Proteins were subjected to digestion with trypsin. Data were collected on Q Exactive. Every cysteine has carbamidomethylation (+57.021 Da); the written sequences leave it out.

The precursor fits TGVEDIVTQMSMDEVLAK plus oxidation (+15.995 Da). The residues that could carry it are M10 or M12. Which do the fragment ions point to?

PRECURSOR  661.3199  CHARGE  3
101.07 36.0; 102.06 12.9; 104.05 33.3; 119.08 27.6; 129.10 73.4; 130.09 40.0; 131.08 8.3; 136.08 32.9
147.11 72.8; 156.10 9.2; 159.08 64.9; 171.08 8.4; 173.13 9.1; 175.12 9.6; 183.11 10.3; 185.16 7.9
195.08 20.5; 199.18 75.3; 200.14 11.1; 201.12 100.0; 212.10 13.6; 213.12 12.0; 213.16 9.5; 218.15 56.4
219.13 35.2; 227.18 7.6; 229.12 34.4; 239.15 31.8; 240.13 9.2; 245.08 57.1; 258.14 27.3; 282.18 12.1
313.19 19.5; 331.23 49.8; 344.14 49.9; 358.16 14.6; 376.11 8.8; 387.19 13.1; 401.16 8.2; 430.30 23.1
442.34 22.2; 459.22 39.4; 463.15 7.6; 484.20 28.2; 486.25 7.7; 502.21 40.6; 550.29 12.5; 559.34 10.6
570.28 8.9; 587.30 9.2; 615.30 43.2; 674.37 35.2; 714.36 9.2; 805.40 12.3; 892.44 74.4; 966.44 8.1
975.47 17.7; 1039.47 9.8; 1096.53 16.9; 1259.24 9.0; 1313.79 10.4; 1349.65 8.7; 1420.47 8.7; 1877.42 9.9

The site that agrees with y7 at 805.40 and y8 at 892.44 is M10 and not M12. The modification resides on M10; written in full, TGVEDIVTQM(+15.99)SMDEVLAK.

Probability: 99%
Ion assignments:
Imm-Q	101.07
Imm-E	102.06
Imm-M	104.05
y1-H2O	129.10
y1-NH3	130.09
a2	131.08
y1	147.11
b2	159.08
internal IV-CO	185.16
y2-H2O	200.14
y2-NH3	201.12
internal IV	213.16
y2	218.15
internal VE	229.12
b3-H2O	240.13
internal ED	245.08
b3	258.14
y3	331.23
internal VED	344.14
internal EDI	358.16
internal MDE	376.11
b4	387.19
y4	430.30
internal SMDE	463.15
b5-H2O	484.20
b5	502.21
y5	559.34
a6	587.30
b6	615.30
y6	674.37
b7	714.36
y7	805.40
y8	892.44
y9	1039.47
y12-H2O	1349.65